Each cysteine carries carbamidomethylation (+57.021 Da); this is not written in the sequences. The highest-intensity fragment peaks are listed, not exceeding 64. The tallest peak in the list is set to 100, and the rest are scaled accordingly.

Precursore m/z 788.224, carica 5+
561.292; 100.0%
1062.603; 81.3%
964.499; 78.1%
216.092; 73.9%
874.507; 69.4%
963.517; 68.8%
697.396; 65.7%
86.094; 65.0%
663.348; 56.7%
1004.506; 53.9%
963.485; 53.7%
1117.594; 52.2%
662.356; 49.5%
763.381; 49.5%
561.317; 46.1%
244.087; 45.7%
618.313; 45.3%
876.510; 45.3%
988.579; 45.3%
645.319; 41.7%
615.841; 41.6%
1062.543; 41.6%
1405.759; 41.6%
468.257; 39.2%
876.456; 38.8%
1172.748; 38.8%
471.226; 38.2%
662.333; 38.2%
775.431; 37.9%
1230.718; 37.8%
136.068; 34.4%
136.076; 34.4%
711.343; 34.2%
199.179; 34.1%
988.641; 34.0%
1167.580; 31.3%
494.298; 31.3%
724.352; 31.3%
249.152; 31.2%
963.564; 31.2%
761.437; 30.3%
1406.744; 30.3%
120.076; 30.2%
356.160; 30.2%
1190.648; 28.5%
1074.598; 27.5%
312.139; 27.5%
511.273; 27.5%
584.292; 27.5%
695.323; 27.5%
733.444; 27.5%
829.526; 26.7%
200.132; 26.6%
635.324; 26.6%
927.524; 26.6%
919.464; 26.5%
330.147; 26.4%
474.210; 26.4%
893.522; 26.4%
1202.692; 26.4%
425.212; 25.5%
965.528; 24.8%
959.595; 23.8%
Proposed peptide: NEPVDRPPVLLIANSQNILATYLSGAQVSTITPTSTR [90%]
Modified residues: none
Elemental formula: C172H286N48O57
Theoretical neutral mass: 3936.0956 Da
Explained intensity: 26%
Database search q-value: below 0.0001
Neutral mass: 3936.084 Da
Order not shown by the fragments: N1-R6, P7-V9, I12-A26, Q27-V28, S29-T30, P33-R37
Assigned peaks:
561.292; 100.0% "y5"
1062.603; 81.3% "unknown"
964.499; 78.1% "unknown"
216.092; 73.9% "unknown"
874.507; 69.4% "unknown"
963.517; 68.8% "y9"
697.396; 65.7% "unknown"
86.094; 65.0% "imm. L/I"
663.348; 56.7% "unknown"
1004.506; 53.9% "b9"
963.485; 53.7% "unknown"
1117.594; 52.2% "b10"
662.356; 49.5% "y6"
763.381; 49.5% "unknown"
561.317; 46.1% "unknown"
244.087; 45.7% "unknown"
618.313; 45.3% "unknown"
876.510; 45.3% "unknown"
988.579; 45.3% "unknown"
645.319; 41.7% "y6-NH3"
615.841; 41.6% "b11++"
1062.543; 41.6% "unknown"
1405.759; 41.6% "unknown"
468.257; 39.2% "internal PVDR"
876.456; 38.8% "unknown"
1172.748; 38.8% "unknown"
471.226; 38.2% "unknown"
662.333; 38.2% "unknown"
775.431; 37.9% "y7"
1230.718; 37.8% "unknown"
136.068; 34.4% "unknown"
136.076; 34.4% "imm. Y"
711.343; 34.2% "b6"
199.179; 34.1% "unknown"
988.641; 34.0% "unknown"
1167.580; 31.3% "unknown"
494.298; 31.3% "unknown"
724.352; 31.3% "unknown"
249.152; 31.2% "unknown"
963.564; 31.2% "unknown"
761.437; 30.3% "unknown"
1406.744; 30.3% "unknown"
120.076; 30.2% "unknown"
356.160; 30.2% "unknown"
1190.648; 28.5% "y11"
1074.598; 27.5% "unknown"
312.139; 27.5% "unknown"
511.273; 27.5% "unknown"
584.292; 27.5% "unknown"
695.323; 27.5% "unknown"
733.444; 27.5% "unknown"
829.526; 26.7% "unknown"
200.132; 26.6% "unknown"
635.324; 26.6% "unknown"
927.524; 26.6% "unknown"
919.464; 26.5% "unknown"
330.147; 26.4% "unknown"
474.210; 26.4% "unknown"
893.522; 26.4% "unknown"
1202.692; 26.4% "unknown"
425.212; 25.5% "unknown"
965.528; 24.8% "unknown"
959.595; 23.8% "unknown"

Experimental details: The sample analysed here came from Homo sapiens. Protease used: trypsin. The instrument was TripleTOF 5600.